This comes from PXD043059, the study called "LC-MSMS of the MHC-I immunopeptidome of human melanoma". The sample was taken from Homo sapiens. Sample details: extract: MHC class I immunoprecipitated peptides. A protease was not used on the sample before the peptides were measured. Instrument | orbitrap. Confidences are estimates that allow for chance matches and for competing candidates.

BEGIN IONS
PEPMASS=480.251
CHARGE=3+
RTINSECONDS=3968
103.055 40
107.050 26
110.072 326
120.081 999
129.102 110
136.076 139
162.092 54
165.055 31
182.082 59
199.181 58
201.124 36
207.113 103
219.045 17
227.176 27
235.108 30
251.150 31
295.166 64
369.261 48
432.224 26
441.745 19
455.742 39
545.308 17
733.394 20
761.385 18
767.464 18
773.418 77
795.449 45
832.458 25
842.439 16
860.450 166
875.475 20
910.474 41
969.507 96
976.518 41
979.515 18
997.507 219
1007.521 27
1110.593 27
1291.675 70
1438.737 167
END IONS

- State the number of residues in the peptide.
  Residues: 12.

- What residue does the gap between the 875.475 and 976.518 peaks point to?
  The match is threonine (T): gap 101.043, residue mass 101.048.

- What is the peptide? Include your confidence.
  1. FSDLTSRTVHLY (prob. 0.99)

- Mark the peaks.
  120.081 imm(F)
110.072 imm(H)
1438.737 precursor
136.076 imm(Y)
207.113 a2
1291.675 y11
295.166 y2
182.082 y1
976.518 y8
201.124 TV internal
251.150 HL internal
235.108 b2
1007.521 b9
432.224 y3
875.475 y7
545.308 y9(2+)